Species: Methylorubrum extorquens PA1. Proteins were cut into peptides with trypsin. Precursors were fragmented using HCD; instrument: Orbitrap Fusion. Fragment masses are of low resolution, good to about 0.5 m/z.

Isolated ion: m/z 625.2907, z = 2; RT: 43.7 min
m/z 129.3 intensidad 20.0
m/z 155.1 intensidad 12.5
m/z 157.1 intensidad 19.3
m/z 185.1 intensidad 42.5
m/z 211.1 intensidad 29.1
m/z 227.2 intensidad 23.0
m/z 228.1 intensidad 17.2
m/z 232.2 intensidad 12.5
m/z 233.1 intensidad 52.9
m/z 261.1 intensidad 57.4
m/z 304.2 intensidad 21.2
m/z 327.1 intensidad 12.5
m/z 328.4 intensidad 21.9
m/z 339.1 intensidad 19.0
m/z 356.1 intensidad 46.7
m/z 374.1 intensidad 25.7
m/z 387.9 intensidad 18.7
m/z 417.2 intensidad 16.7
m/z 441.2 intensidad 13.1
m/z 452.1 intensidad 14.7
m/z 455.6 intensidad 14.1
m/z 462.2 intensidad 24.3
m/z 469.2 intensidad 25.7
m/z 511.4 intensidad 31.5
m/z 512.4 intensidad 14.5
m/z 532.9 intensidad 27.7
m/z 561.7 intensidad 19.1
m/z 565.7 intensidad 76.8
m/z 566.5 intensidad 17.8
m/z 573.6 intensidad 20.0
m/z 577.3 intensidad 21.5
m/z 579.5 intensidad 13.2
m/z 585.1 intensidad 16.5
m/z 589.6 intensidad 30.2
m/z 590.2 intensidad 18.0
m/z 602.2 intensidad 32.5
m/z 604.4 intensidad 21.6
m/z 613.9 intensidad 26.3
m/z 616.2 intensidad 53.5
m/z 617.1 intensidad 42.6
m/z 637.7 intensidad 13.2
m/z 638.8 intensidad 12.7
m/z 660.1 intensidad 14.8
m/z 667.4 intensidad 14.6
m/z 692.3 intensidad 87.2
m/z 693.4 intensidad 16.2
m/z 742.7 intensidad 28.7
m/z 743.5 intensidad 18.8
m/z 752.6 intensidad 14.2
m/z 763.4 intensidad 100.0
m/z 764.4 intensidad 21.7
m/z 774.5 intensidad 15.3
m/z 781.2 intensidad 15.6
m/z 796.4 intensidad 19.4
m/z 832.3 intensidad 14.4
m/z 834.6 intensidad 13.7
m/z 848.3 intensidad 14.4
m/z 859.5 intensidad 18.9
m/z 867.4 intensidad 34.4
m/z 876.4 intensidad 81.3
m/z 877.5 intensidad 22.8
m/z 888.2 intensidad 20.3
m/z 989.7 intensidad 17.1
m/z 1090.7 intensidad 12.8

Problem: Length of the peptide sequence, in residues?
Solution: 11 residues long.

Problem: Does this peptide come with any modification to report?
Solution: No, none to report.

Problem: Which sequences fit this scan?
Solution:
1) EMILADDTEGR (confidence 99%)

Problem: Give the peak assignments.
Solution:
  157.1 y1-H2O
  232.2 y2
  233.1 a2
  261.1 b2
  356.1 b3-H2O
  374.1 b3
  462.2 y4
  469.2 b4-H2O
  577.3 y5
  616.2 precursor-H2O^2
  692.3 y6
  693.4 y6 isotope
  763.4 y7
  764.4 y7 isotope
  876.4 y8
  877.5 y8 isotope

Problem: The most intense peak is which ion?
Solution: At m/z 763.4 the ion is y7, which denotes the last 7 residues (ADDTEGR), charge 1+.

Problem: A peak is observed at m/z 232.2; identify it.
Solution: m/z: 232.2 | Ion: y2 | Description: the last 2 residues (GR), charge 1+